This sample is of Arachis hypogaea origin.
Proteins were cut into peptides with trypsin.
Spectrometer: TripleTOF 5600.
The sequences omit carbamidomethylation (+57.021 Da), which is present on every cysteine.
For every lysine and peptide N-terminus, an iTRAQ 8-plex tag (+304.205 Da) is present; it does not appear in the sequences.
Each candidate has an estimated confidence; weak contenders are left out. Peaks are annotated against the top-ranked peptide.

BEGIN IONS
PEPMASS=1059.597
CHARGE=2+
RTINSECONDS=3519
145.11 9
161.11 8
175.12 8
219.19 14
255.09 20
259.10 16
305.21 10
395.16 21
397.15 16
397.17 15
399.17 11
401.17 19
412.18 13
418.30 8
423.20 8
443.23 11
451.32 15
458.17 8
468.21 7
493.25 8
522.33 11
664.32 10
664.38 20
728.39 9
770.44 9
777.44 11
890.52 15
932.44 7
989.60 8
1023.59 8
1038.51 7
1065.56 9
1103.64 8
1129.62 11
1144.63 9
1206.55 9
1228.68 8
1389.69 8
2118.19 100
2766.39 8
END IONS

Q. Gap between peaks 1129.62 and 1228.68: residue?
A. The distance between the peaks is 99.06, which fits the residue mass of valine (V), 99.07.

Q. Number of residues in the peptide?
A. A total of 13 residues.

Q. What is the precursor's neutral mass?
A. M = (m/z − 1.00728) × 2 = 2117.179 Da.

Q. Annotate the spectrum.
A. 305.21 -> cleaved tag, 418.30 -> b1, 451.32 -> y1, 664.38 -> b3, 777.44 -> b4, 890.52 -> b5, 989.60 -> b6, 1103.64 -> b7, 1129.62 -> y7, 1228.68 -> y8, 2118.19 -> p

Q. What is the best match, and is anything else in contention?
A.
1. LMDLIVNSLYSNK [confident, 99%]

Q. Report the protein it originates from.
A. Uncharacterized protein (Ahy_B07g088881, A0A444YFP3), residues 97 to 109; number of other genes with the same peptide: 3.